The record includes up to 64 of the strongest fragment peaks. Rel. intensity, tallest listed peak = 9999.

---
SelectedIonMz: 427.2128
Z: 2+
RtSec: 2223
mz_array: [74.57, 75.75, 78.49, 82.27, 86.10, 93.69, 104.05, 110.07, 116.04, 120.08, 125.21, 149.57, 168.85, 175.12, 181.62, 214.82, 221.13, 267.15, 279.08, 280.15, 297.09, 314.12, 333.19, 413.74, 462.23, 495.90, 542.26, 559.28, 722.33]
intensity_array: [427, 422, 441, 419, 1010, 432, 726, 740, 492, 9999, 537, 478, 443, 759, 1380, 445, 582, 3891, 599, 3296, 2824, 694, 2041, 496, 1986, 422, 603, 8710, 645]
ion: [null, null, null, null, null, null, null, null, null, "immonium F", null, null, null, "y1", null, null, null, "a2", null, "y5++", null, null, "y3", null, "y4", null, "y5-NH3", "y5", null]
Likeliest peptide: FFPEGTR
Match confidence: 0.95
Close rivals: none
Modifications: none; Share of listed intensity explained: 68%; Bonds covered: 4 of 6; Observed mass: 852.411 Da; Residues whose order the peaks leave open: G5-T6

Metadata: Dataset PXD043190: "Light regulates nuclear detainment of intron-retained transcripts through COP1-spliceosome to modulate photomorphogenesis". Organism: Arabidopsis thaliana. The digesting enzyme was trypsin. Instrument: Orbitrap Fusion (fragmentation by HCD).